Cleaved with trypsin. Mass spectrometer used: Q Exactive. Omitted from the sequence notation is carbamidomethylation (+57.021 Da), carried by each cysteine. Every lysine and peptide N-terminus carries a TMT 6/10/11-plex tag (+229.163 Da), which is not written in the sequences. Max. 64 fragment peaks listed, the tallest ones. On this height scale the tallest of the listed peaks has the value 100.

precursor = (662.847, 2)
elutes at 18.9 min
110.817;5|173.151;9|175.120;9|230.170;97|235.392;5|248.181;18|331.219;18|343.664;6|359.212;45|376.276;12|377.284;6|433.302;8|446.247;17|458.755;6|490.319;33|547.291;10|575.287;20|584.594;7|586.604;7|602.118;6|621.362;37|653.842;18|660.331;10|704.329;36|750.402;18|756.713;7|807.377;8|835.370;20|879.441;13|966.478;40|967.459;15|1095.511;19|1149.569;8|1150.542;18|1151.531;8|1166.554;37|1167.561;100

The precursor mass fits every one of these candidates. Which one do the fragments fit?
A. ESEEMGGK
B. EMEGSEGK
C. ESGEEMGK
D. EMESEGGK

ESEEMGGK, labeled A.

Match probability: 99%
Explained peaks: 376.276 y(1), 490.319 y(3), 621.362 y(4), 750.402 y(5), 879.441 y(6), 966.478 y(7), 359.212 b(1), 446.247 b(2), 575.287 b(3), 704.329 b(4), 835.370 b(5), 331.219 a(1), 547.291 a(3), 807.377 a(5), 653.842 prec-18^2+, 230.170 tag ion